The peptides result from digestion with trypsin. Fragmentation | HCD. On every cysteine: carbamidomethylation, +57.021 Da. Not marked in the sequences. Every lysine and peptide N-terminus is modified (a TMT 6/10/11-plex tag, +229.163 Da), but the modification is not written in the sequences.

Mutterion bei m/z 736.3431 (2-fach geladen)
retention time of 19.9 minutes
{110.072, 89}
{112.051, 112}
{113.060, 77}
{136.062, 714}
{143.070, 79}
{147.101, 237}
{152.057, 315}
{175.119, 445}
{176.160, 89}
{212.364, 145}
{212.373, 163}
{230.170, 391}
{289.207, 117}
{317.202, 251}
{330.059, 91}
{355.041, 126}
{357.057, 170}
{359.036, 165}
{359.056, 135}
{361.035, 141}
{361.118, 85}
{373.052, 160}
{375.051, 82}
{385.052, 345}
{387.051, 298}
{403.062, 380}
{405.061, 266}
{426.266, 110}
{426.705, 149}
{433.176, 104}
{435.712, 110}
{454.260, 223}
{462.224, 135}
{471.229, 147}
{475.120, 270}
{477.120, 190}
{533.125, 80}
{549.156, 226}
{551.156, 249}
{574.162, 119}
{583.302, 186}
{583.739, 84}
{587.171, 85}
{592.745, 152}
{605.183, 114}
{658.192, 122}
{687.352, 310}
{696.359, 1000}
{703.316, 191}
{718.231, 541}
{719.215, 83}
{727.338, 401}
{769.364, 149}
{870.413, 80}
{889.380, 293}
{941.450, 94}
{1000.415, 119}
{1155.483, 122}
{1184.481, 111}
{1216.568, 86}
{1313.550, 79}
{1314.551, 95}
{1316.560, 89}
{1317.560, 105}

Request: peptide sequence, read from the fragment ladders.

The precursor m/z of 736.3431 at charge 2+ translates to a neutral mass of 1470.672 Da.

Beginning at water plus a proton (19.018), read the y ions from the C-terminus:
y1 175.119: +156.101 = R
y ion 703.316: +528.197 = residues not identified by this step
y ion 889.380: +186.064 = tentatively W, or A + D, or E + G, order unknown
y ion 1155.483: +266.103 = tentatively E + H, order unknown
Subtracting the last y ion from MH+: 316.20 = S with the terminal +229.16

Starting from a proton (1.007), the b series reads from the N-terminus:
b1 317.202: +316.195 = S with the terminal +229.16
b2 454.260: +137.058 = H
b3 583.302: +129.042 = E
b ion 769.364: +186.062 = tentatively W, or A + D, or E + G, order unknown
b ion 870.413: +101.049 = T
b ion 941.450: +71.037 = A
b ion 1184.481: +243.031 = Y(+79.97)
What remains between the final b ion and the whole peptide (MH+, less water)? 269.19 = tentatively L/I + R, order unknown

Joining the ladders at b 1184.481 and y 175.119: 113.09 = L/I

The steps fix SHE[186.062]TAY[Phospho]LR, where a mass stands for residues that they leave open. Each L may be isoleucine.

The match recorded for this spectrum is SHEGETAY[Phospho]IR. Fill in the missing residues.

- GE: calculated 186.064, observed 186.062
The peptide's calculated mass is 1470.671 Da.

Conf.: 99%
What each peak is: 175.12 is y1 | 727.34 is p-H2O^2 | 230.17 is intact tag | 687.35 is p-H3PO4^2 | 889.38 is y7 | 317.20 is b1 | 454.26 is b2 | 703.32 is y5 | 583.30 is b3 | 592.75 is b8^2 | 426.71 is b6-H2O^2 | 769.36 is b5 | 471.23 is b7^2 | 462.22 is b7-H2O^2 | 1155.48 is y9 | 1000.42 is y8-H2O | 289.21 is a1 | 1184.48 is b8 | 426.27 is a2 | 435.71 is b6^2 | 941.45 is b7 | 110.07 is Imm-H | 583.74 is b8-H2O^2 | 870.41 is b6